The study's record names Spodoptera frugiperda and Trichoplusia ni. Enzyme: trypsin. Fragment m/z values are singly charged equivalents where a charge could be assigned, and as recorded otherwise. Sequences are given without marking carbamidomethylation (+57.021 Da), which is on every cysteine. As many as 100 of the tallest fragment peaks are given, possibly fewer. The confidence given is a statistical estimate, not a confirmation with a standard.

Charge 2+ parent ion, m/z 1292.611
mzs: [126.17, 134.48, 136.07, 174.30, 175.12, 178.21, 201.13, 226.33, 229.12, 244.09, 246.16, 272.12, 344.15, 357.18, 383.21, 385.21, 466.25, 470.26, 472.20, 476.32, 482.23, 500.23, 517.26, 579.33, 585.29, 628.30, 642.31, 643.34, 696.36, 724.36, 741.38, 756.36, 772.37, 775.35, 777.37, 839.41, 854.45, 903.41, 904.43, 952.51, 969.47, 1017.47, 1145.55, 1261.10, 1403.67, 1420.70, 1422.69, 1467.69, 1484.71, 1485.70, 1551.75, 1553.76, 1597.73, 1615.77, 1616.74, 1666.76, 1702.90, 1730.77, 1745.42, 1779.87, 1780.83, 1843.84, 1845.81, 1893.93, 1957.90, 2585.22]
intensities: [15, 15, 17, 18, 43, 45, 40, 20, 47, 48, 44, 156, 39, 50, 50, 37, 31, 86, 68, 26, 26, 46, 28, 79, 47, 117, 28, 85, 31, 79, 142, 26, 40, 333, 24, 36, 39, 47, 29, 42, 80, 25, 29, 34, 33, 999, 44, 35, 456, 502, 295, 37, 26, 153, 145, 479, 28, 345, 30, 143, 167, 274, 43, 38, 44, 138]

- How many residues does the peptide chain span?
  A total of 22 residues.

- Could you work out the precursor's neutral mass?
  In daltons, 2583.207, from (m/z − 1.00728) × 2.

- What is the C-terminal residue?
  Arginine, R.

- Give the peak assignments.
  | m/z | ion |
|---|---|
| 175.12 | y1 |
| 246.16 | y2 |
| 383.21 | y3 |
| 643.34 | y5 |
| 772.37 | y6 |
| 903.41 | y7 |
| 1484.71 | y12 |
| 1730.77 | y14 |
| 1843.84 | y15 |
| 272.12 | b3 |
| 385.21 | b4 |
| 500.23 | b5 |
| 628.30 | b6 |
| 741.38 | b7 |
| 854.45 | b8 |
| 969.47 | b9 |
| 466.25 | y4-CH4SO |
| 1420.70 | y12-CH4SO |
| 1467.69 | y12-NH3 |
| 1551.75 | y13-CH4SO |
| 1597.73 | y13-H2O |
| 1666.76 | y14-CH4SO |
| 482.23 | b5-H2O |
| 724.36 | b7-NH3 |
| 344.15 | int. DLD |
| 357.18 | int. LDQ |
| 470.26 | int. LDQL |
| 472.20 | int. DLDQ |
| 1485.70 | y12 13C |

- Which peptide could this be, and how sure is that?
  GVDLDQLLDMPNEQLMELM(ox)HAR
How sure: 98%

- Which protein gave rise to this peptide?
  40S ribosomal protein S15 (LOC118274406, Q962R4, Spodoptera frugiperda), residues 21 to 42.